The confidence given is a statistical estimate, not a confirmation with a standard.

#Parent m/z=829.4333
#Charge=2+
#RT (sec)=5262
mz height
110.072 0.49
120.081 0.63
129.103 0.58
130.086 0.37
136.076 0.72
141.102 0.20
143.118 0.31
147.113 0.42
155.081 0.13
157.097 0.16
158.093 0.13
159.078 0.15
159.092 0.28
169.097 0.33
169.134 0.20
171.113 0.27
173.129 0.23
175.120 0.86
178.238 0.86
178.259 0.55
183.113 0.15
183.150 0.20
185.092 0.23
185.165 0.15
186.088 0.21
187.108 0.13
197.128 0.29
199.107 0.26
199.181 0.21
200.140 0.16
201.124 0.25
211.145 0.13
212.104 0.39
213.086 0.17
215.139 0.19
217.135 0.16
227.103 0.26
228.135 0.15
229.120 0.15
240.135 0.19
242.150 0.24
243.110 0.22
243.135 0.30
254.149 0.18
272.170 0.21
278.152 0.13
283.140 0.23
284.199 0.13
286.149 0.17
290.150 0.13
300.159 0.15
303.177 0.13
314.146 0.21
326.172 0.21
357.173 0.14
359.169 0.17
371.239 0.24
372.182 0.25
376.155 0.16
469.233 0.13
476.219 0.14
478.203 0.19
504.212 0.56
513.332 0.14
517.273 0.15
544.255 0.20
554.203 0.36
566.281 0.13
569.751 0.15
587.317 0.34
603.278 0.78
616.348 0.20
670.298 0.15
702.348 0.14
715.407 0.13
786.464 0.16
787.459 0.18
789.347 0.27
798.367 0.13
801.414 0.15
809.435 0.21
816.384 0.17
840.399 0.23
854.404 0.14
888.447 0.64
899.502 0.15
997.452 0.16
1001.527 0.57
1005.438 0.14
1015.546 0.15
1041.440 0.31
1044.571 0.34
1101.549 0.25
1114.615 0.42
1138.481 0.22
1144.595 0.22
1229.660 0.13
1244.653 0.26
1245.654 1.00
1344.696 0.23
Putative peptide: GGQAVMLISVDSEVPR
Confidence: high, 99%
Modifications: none
Monoisotopic mass: 1656.8505 Da
Precursor error: +0.9 ppm
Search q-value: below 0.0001
Observed mass: 1656.852 Da
Stretches of unproven order: G1-Q3, S12-E13
Peak assignments:
y1-NH3	158.093
y1	175.120
b3	243.110
y2	272.170
b4	314.146
internal-EVP	326.172
y3	371.239
b6	544.255
y5	587.317
y6	702.348
y7	801.414
y8	888.447
y9	1001.527
y10	1114.615
y11	1245.654

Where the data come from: The sample was obtained from Moorella thermoacetica ATCC 39073. Sample conditions: strain: ATCC 39073. Protein cleavage by trypsin. Spectra from Orbitrap Fusion Lumos, fragmentation method HCD.